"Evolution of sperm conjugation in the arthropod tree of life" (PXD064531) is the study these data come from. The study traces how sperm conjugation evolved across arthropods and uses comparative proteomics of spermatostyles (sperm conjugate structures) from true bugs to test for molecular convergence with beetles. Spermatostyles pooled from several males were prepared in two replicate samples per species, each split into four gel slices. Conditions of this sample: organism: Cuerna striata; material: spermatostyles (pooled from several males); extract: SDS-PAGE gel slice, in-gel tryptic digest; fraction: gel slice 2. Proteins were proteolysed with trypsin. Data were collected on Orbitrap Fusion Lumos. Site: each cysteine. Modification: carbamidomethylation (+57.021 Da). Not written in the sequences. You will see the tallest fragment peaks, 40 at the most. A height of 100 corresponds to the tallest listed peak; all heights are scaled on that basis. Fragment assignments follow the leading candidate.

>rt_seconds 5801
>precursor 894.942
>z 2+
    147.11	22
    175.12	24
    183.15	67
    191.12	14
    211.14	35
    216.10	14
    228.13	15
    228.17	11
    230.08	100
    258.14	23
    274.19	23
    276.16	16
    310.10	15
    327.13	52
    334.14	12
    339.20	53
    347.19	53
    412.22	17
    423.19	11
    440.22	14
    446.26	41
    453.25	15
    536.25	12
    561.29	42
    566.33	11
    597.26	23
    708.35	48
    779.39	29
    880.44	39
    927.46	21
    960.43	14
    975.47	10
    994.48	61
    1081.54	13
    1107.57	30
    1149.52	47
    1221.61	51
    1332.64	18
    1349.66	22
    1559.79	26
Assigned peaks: 147.11 [y1], 276.16 [y2], 347.19 [y3], 446.26 [y4], 561.29 [y5], 708.35 [y6], 779.39 [y7], 880.44 [y8], 994.48 [y9], 1107.57 [y10], 1221.61 [y11], 1349.66 [y12], 1559.79 [y14], 230.08 [b2], 327.13 [b3], 440.22 [b4], 1081.54 [b10], 258.14 [y2-H2O], 1332.64 [y12-NH3], 310.10 [b3-NH3], 423.19 [b4-NH3], 412.22 [a4], 183.15 [internal PL-CO], 211.14 [internal PL], 216.10 [internal NT], 228.13 [internal NL], 334.14 [internal AFD], 339.20 [internal PLQ], 453.25 [internal NPLQ], 566.33 [internal PLQNL]
Best candidate: DNPLQNLNTAFDVAEK
Reliability: 0.99
Monoisotopic mass: 1787.8690 Da | Intensity explained: 83% | Bonds covered: 14 of 15 | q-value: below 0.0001 | Neutral mass: 1787.869 Da | Order not fixed by the main ion series: D1-N2